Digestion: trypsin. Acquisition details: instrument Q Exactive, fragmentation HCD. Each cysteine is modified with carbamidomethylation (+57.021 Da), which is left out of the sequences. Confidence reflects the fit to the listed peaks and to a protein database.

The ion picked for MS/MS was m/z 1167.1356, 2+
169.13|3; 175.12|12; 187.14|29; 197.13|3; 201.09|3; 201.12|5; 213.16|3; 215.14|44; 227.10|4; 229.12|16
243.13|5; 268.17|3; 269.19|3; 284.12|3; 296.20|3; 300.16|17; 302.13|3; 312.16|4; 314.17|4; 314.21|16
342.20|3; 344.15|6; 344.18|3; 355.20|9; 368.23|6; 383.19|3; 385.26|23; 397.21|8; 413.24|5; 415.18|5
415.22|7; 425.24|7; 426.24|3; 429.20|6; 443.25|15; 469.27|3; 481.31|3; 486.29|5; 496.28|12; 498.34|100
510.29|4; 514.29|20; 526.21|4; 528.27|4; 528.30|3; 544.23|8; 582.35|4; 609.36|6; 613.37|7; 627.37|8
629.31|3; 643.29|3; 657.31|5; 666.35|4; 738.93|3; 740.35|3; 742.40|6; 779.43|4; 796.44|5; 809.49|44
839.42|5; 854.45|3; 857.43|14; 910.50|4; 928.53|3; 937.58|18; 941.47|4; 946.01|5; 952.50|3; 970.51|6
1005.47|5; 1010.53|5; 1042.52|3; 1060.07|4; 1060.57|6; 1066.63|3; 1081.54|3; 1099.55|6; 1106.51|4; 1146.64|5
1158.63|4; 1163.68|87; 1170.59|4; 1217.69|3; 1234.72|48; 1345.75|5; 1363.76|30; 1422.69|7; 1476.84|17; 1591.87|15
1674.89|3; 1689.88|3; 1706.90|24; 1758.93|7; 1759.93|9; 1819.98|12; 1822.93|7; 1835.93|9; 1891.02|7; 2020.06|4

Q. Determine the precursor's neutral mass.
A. 2332.257 Da, found by subtracting 1.00728 from the m/z and multiplying the difference by 2.

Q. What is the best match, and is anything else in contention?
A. TLVEALDDLEAPEKPVDLPLR
Probability: 99%

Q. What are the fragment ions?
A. y1 (175.12), a2 (187.14), b2-H2O (197.13), int. EA (201.09), int. VE-CO (201.12), int. LV (213.16), b2 (215.14), int. PE (227.10), int. VE (229.12), int. LE (243.13), b3-H2O (296.20), int. VEA (300.16), int. PVD (312.16), int. EAL (314.17), b3 (314.21), int. LVE (342.20), int. LDD (344.15), int. PEK (355.20), y3-NH3 (368.23), y3 (385.26), int. LVEA (413.24), int. ALDD (415.18), b4-H2O (425.24), int. APEK (426.24), int. EALD (429.20), b4 (443.25), y4-NH3 (481.31), a5 (486.29), b5-H2O (496.28), y4 (498.34), b5 (514.29), y10^2 (582.35), b6-H2O (609.36), y5 (613.37), b6 (627.37), int. PEKPVD (666.35), y13^2 (738.93), b7 (742.40), y14^2 (796.44), y7 (809.49), b8-H2O (839.42), b8 (857.43), y16^2 (910.50), y8 (937.58), y17^2 (946.01), b9-H2O (952.50), b9 (970.51), y18^2 (1010.53), y19^2 (1060.07), y19^2 isotope (1060.57), y9 (1066.63), b10-H2O (1081.54), b10 (1099.55), y10 (1163.68), b11 (1170.59), y11-NH3 (1217.69), y11 (1234.72), y12-H2O (1345.75), y12 (1363.76), y13 (1476.84), y14 (1591.87), y15-NH3 (1689.88), y15 (1706.90), y16 (1819.98), b17 (1835.93), y17 (1891.02), y18 (2020.06)